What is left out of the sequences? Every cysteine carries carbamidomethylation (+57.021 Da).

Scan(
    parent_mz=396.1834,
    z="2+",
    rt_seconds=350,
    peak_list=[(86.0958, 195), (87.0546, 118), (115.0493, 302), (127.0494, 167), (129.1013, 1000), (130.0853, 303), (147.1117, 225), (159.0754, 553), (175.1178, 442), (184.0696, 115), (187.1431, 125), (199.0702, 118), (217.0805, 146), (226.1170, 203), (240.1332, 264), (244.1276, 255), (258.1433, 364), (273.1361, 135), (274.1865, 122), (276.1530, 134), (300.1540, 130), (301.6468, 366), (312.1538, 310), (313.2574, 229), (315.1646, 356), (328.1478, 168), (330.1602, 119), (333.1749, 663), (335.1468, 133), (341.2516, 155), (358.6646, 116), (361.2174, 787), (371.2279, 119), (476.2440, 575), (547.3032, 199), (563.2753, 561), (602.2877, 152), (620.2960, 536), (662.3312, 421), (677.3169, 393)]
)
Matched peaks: a2 (87.0546); b2 (115.0493); y1 (175.1178); y5-H2O++ (273.1361); y2 (274.1865); y6-H2O++ (301.6468); y7-H2O++ (330.1602); y8-H2O++ (358.6646); y3 (361.2174); y4 (476.2440); y5 (563.2753); y6-H2O (602.2877); y6 (620.2960); y7 (677.3169)
Peptide call: GGGGSDSVR
Chance of being right: 0.99
Also possible: none
PTMs: none; Calculated monoisotopic mass: 790.3569 Da; Intensity explained: 40%; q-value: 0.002; Observed mass: 790.352 Da

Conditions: Peptides were generated by digestion with trypsin. Spectra from Orbitrap Fusion Lumos, fragmentation method HCD.